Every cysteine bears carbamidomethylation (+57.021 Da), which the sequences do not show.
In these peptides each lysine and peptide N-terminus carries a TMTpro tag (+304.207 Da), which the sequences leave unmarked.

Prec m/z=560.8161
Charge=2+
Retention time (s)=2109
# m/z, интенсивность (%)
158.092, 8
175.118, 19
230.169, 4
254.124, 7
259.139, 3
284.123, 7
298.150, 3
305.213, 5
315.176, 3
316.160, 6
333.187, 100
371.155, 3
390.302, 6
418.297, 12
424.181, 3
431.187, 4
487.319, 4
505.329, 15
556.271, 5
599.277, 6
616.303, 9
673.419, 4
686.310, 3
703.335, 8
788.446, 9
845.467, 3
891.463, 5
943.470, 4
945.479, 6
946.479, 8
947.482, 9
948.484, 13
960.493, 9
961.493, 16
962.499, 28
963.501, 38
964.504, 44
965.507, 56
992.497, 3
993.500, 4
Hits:
1. LSPADGTR | almost certain, 99%
Mods: only the fixed ones
Monoisotopic mass: 1119.6209 Da
Share of listed intensity explained: 47%
Bonds covered: 6 of 7
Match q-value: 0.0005
Organism: Homo sapiens
Neutral mass: 1119.618 Da
Order not fixed by the main ion series: P3-A4
Peak assignments: y1-NH3 (158.092); y1 (175.118); y2-NH3 (259.139); PAD internal (284.123); tag ion (305.213); y3-H2O (315.176); y3-NH3 (316.160); y3 (333.187); SPAD internal (371.155); a1 (390.302); b1 (418.297); y4-NH3 (431.187); b2-H2O (487.319); b2 (505.329); y6-NH3 (599.277); y6 (616.303); b4 (673.419); y7-NH3 (686.310); y7 (703.335); b5 (788.446); b6 (845.467)

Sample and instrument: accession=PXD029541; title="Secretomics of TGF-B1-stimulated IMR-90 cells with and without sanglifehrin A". The sample was obtained from Homo sapiens. Experimental condition: strain: IMR-90; material: lung fibroblast culture supernatant (secretome); method: TMT multiplexed, Orbitrap Fusion Lumos; extract: tryptic peptides. Proteolytic enzyme: trypsin.